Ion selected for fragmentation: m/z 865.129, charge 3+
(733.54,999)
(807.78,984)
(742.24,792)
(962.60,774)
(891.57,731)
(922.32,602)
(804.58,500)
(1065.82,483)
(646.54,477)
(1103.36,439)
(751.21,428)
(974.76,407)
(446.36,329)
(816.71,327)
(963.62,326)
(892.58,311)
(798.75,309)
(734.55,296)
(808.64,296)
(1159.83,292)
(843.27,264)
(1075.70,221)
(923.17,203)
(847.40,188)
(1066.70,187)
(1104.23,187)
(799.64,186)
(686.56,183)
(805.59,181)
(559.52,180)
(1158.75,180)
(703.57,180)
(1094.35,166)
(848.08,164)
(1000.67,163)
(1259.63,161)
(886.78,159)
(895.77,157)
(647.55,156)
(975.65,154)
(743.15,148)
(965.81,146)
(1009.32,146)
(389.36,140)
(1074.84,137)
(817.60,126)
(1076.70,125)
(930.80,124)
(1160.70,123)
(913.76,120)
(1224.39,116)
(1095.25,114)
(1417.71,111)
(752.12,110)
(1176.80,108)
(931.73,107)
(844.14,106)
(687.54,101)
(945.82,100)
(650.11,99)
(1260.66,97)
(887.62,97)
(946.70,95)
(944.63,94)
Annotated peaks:
389.36	y3
446.36	y4
559.52	y5
646.54	y6
733.54	y7
804.58	y8
891.57	y9
962.60	y10
1075.70	y11
703.57	b6
1158.75	b10
1259.63	b11
816.71	b15++
895.77	b17++
974.76	b19++
1074.84	b21++
1103.36	b22++
1159.83	b23++
944.63	y10-H2O
650.11	b12-H2O++
751.21	b14-H2O++
807.78	b15-H2O++
843.27	b16-H2O++
886.78	b17-H2O++
922.32	b18-H2O++
965.81	b19-H2O++
1009.32	b20-H2O++
1065.82	b21-H2O++
1094.35	b22-H2O++
1176.80	y12 or y23++
1224.39	b24++ or y24-H2O++
647.55	y6 iso1
734.55	y7 iso1
805.59	y8 iso1
892.58	y9 iso1
963.62	y10 iso1
1076.70	y11 iso1
1260.66	b11 iso1
Top candidate: QIYAQVINDLTGTTLASASSLGLEK
Match confidence: firm, 99%
Mods: none
Chemical formula: C113H189N29O40
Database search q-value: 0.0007
Precursor neutral mass: 2592.365 Da
Order not shown by the fragments: Q1-V6, I7-L10, G12-T14, E24-K25

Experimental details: The protein sample was treated with trypsin for digestion. The peptide ions were fragmented by CID; the mass spectrometer was LTQ Orbitrap Velos. Low-resolution MS/MS; allow 0.5 m/z on fragment masses.